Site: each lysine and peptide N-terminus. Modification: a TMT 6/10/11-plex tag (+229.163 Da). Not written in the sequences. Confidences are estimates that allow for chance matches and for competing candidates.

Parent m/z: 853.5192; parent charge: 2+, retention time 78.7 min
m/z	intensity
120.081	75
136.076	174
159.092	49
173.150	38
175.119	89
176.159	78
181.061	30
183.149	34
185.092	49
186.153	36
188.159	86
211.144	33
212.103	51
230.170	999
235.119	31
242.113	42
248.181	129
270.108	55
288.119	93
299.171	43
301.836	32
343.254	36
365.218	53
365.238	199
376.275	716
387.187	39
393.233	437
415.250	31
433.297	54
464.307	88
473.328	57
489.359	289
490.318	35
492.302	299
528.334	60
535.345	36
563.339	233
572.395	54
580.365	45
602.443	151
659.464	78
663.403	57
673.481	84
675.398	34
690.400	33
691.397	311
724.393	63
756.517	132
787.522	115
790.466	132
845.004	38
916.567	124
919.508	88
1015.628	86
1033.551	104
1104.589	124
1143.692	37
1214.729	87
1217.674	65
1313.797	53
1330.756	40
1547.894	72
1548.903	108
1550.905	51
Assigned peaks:
y1+ +K	376.28
y2+ +L	489.36
y3+ +L	602.44
y4+ +A	673.48
y5+ +N	787.52
y6+ +E	916.57
y7+ +V	1015.63
y8+ +Q	1143.69
y9+ +A	1214.73
y10+ +V	1313.80
b1+ +Y	393.23
b2+ +V	492.30
b3+ +A	563.34
b4+ +Q	691.40
b5+ +V	790.47
b6+ +E	919.51
b7+ +N	1033.55
b8+ +A	1104.59
b9+ +L	1217.67
b10+ +L	1330.76
a1+	365.24
a2+	464.31
a3+	535.35
a4+	663.40
p-NH3++	845.00
int(VAQ)	299.17
imm. Y	136.08
intact tag	230.17
Peptide call: YVAQVENALLK (prob. 0.99)
Modified residues: only the fixed ones
Formula: C73[13C]8H134N16[15N]2O21
Monoisotopic mass: 1705.0180 Da
Explained intensity: 72%
Source protein: Hemocyanin type 1 (A0A7R6RYX0)
Observed mass: 1705.024 Da
Order taken from the database: none

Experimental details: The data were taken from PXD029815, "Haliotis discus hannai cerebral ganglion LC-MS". Source species: Haliotis discus hannai. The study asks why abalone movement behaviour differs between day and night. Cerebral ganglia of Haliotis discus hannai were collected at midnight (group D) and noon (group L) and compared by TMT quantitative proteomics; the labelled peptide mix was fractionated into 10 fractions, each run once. Conditions of this sample: run type: fraction series; material: cerebral ganglion; time of day: 00:00 (group D) and 12:00 (group L) mixed in TMT set. Peptides were produced with trypsin as the protease. Instrument and fragmentation method: LTQ FT, HCD.